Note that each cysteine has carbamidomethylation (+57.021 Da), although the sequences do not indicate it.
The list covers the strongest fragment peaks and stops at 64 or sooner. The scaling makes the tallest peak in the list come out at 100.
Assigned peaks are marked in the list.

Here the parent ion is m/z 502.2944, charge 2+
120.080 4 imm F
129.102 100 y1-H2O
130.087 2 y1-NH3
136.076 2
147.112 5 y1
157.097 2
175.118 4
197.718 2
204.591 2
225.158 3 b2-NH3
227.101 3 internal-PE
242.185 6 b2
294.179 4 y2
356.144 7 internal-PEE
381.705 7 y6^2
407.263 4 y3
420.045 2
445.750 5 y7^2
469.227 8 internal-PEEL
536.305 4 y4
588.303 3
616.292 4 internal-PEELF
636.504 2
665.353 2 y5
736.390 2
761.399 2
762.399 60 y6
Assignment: IKPEELFK (very high)
Theoretical neutral mass: 1002.5750 Da | Bonds covered: 7 of 7 | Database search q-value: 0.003 | From protein: Cysteine--tRNA ligase, cytoplasmic (cars-1, O76618) | Residues: 855-862 | Species: Caenorhabditis elegans | Precursor neutral mass: 1002.574 Da | Order not fixed by the main ion series: none

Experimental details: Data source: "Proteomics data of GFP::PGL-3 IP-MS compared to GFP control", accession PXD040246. Sample organism: Caenorhabditis elegans. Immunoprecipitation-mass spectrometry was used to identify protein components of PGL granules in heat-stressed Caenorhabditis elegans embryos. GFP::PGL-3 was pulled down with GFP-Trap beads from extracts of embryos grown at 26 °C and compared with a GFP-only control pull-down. Conditions of this sample: material: embryos; treatment: heat stress (26 °C); extract: GFP-Trap immunoprecipitation. Protein digestion was performed with trypsin. Instrument and fragmentation method: Orbitrap Exploris 480, HCD.